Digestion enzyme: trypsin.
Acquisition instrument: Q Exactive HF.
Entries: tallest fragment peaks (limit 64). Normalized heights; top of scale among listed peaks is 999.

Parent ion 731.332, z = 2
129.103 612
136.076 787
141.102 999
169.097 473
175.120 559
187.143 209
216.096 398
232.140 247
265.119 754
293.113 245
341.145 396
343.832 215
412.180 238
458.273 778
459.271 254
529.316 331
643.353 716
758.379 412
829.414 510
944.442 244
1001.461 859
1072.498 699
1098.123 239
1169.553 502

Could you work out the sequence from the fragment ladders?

Precursor neutral mass is 1460.649 Da (m/z 731.332, charge state 2+).

y ladder from the C-terminus, baseline water + proton = 19.018:
y1 175.120: +156.102 = R
y 458.273: +283.153 = an unresolved gap
y 529.316: +71.043 = A
y 643.353: +114.037 = N
y 758.379: +115.026 = D
y 829.414: +71.035 = A
y 944.442: +115.028 = D
y 1001.461: +57.019 = G
y 1072.498: +71.037 = A
y 1169.553: +97.055 = P
Mass difference, last y ion to MH+: 292.10 = a gap, perhaps E + Y

So far the sequence reads [292.10]PAGDADNA[283.153]R, with masses in place of the unread parts.

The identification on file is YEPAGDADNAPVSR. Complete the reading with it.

- YE: calculated 292.106, observed 292.10
- PVS: calculated 283.153, observed 283.153
Total: 1460.653 Da calculated, 1460.649 Da from the precursor.

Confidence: firm
Peak labels: imm Y (136.076) | int(PA-CO) (141.102) | int(PA) (169.097) | y1 (175.120) | a2 (265.119) | b2 (293.113) | int(PAGD) (341.145) | int(PAGDA) (412.180) | y4 (458.273) | y5 (529.316) | y6 (643.353) | y7 (758.379) | y8 (829.414) | y9 (944.442) | y10 (1001.461) | y11 (1072.498) | y12 (1169.553)